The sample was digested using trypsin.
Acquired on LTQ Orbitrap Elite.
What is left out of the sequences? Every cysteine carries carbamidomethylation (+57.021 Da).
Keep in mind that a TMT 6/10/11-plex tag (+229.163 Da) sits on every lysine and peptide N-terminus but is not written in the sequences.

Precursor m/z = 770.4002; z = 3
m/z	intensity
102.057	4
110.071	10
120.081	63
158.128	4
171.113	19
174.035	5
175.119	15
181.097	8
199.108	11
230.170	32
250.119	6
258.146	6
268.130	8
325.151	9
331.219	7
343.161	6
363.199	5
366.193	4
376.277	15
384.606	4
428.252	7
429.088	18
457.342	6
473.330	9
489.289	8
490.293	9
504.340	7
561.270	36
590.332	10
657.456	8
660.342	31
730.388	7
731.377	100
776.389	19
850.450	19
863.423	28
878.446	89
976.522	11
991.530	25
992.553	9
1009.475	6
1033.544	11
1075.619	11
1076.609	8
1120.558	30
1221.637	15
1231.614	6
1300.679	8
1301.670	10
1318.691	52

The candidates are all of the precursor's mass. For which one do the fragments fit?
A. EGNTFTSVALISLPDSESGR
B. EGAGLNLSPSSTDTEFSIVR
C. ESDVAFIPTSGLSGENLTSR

Answer: C

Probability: 0.99
Annotated peaks: 175.119 (y1), 363.199 (y3), 590.332 (y5), 776.389 (y7), 863.423 (y8), 1120.558 (y11), 561.270 (b3), 660.342 (b4), 731.377 (b5), 878.446 (b6), 991.530 (b7), 331.219 (a1), 850.450 (a6), 171.113 (internal VA), 181.097 (internal PT-H2O), 199.108 (internal PT), 258.146 (internal SGL), 343.161 (internal PTSG), 120.081 (imm F), 230.170 (cleaved tag)